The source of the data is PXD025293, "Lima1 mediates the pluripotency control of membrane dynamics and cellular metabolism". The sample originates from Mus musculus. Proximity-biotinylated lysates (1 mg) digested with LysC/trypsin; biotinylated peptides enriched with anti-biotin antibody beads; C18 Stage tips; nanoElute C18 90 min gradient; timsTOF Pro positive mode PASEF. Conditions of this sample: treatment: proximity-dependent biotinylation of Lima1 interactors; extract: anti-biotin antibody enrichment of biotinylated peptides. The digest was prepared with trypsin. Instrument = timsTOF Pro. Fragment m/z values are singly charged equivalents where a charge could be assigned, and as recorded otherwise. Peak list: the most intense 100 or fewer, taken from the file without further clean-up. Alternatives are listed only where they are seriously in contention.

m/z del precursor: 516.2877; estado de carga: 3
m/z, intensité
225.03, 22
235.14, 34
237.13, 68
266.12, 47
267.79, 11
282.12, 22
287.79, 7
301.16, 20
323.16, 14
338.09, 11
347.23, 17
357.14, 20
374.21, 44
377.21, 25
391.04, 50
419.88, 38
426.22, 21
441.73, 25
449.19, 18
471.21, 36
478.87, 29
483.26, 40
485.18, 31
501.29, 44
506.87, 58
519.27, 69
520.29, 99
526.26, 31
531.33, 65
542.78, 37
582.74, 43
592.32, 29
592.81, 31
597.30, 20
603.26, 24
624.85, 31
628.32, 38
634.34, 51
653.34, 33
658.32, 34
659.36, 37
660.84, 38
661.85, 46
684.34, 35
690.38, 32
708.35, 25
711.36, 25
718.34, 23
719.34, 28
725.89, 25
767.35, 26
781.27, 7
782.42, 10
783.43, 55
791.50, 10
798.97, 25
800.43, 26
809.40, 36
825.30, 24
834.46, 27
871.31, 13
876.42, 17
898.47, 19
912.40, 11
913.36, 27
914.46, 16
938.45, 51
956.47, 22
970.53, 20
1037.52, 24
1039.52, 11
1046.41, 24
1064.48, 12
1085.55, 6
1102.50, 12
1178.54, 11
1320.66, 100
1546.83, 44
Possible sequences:
* ILHVYSSLNHVHK (99%)
Monoisotopic mass: 1545.8416 Da
Error: -0.2 ppm
Cleavages seen: 7 of 12
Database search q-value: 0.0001
Observed mass: 1545.841 Da
Peptide ends: one end was not made by the enzyme
Order not shown by the fragments: Y5-S6, H10-K13
Peak assignments: y6^2 (374.21); y4 (520.29); y9^2 (542.78); y10^2 (592.32); y5 (634.34); y11^2 (660.84); b7-H2O (782.42); b7 (800.43); y7 (834.46); y11 (1320.66)